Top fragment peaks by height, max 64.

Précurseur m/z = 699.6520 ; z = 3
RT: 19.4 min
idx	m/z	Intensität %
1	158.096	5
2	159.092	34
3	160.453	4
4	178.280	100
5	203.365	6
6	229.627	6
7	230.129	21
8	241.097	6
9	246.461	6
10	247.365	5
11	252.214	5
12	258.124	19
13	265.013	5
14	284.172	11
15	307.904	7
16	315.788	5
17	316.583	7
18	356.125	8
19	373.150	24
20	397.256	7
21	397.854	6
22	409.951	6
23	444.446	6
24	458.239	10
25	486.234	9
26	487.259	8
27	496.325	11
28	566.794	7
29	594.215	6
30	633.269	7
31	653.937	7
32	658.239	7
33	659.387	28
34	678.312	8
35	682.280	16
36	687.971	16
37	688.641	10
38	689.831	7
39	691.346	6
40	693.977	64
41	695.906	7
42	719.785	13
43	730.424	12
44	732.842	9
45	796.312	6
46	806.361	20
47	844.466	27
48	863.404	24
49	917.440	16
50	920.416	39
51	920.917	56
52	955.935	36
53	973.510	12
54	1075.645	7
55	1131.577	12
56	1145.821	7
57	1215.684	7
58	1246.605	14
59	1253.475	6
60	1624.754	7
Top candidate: WADIM[Oxidation]SMDGTENAYVLHK (very high, 98%)
Calculated monoisotopic mass: 2095.9343 Da
Precursor mass error: -0.1 ppm
Cleavages seen: 14 of 17
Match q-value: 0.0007
Protein match: Succinate dehydrogenase flavoprotein subunit (sdhA, P08065)
Position in protein: 436-453
Precursor neutral mass: 2095.934 Da
Order taken from the database: S6-M7, G9-T10, H17-K18
Peaks accounted for: 159.092 Imm-W | 230.129 a2 | 258.124 b2 | 284.172 y2 | 373.150 b3 | 397.256 y3 | 458.239 a4 | 486.234 b4 | 487.259 y8++ | 496.325 y4 | 633.269 b5 | 659.387 y5 | 693.977 precursor-NH3+++ | 730.424 y6 | 732.842 y13++ | 806.361 y14++ | 844.466 y7 | 920.416 y16++ | 920.917 y16++ M+1 | 955.935 y17++ | 973.510 y8 | 1131.577 y10 | 1246.605 y11 | 1253.475 b11

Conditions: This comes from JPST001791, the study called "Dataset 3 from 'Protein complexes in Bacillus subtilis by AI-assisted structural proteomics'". The sample was prepared from Bacillus subtilis subsp. subtilis str. 168. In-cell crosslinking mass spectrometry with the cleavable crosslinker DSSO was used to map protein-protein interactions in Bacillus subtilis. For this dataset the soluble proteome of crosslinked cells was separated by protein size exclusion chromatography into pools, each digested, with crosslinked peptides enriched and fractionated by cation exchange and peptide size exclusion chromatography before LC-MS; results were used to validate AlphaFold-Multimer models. Experimental condition: strain: 168; material: cells, soluble proteome; treatment: in-cell crosslinking with DSSO; extract: crosslinked peptides enriched by cation exchange and size exclusion chromatography. Digestion enzyme: trypsin. Mass spectrometer used: Orbitrap Fusion Lumos.